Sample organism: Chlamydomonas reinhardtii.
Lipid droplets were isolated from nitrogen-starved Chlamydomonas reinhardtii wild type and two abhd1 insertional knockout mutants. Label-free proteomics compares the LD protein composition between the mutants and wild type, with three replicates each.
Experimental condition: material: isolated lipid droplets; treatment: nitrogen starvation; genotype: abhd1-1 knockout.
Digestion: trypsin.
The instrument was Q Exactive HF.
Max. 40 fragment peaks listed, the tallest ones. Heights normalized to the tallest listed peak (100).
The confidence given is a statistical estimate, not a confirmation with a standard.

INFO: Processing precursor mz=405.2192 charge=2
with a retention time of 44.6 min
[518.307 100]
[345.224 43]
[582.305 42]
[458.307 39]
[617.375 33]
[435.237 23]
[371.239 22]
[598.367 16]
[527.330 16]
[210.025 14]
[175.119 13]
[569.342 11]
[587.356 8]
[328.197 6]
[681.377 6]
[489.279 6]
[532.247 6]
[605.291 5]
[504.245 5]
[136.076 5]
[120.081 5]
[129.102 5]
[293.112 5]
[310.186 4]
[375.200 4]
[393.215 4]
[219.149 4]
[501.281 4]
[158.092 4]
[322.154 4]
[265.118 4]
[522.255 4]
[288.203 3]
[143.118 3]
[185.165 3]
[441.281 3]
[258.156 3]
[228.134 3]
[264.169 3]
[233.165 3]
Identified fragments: y1 (175.119); y2 (322.154); y3 (435.237); y4 (582.305); y5 (681.377); b3 (228.134); b4 (375.200); y1-NH3 (158.092); y2-CH4SO (258.156); y3-CH4SO (371.239); y4-CH4SO (518.307); y5-CH4SO (617.375); imm(F) (120.081)
Putative peptide: GAVFLM[Oxidation]R (99%)
Mods: oxidation on M6 | Theoretical neutral mass: 808.4265 Da | Intensity explained: 53% | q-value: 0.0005 | Protein: Terpene cyclase/mutase family member (CHLRE_01g011100v5, A0A2K3E5J2) | Residues: 713-719 | Residues the ladder does not order: G1-A2
Probably co-isolated: TKYETELGLR, charge 3, m/z 403.89; its peaks: y2 (288.203); y3 (345.224); b3 (393.215); y4 (458.307); b4 (522.255)